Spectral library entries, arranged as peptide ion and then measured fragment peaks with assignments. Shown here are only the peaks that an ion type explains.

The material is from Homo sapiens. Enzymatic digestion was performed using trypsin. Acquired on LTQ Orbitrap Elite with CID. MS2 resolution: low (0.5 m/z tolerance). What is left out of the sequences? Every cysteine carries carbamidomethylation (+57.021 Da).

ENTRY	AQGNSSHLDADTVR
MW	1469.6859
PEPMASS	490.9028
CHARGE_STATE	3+
m/z|rel_int|Annotation
175.14|370|y1+
341.91|187|b7++
398.17|551|b8++
545.35|159|b6+
636.50|199|y12++
682.46|999|b7+
795.54|583|b8+
Probability: 95%

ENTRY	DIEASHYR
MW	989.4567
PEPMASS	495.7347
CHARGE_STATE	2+
m/z|rel_int|Annotation
201.13|999|a2+
317.27|358|y5++
338.40|541|y2+
358.15|365|b3+
562.38|311|y4+
633.41|494|y5+
653.41|568|b6+
744.47|267|y6-H2O+
762.38|689|y6+
Probability: 95%

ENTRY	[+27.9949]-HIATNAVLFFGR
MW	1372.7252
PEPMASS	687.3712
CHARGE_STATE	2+
m/z|rel_int|Annotation
262.20|123|b2-NH3+
279.20|405|b2+
379.32|354|y3+
451.17|137|b4+
526.37|962|y4+
527.37|135|y4+ isotope
548.42|120|y10++ or b5-NH3+
636.36|369|b6+
639.39|418|y5+
735.49|480|b7+
738.45|529|y6+
739.59|207|y6+ isotope
809.53|461|y7+
848.54|614|b8+
849.66|219|b8+ isotope
923.59|546|y8+
924.64|237|y8+ isotope
995.72|245|b9+
1024.67|710|y9+
1025.67|434|y9+ isotope
1095.62|999|y10+
1096.66|456|y10+ isotope
1208.81|191|y11+
Probability: 85%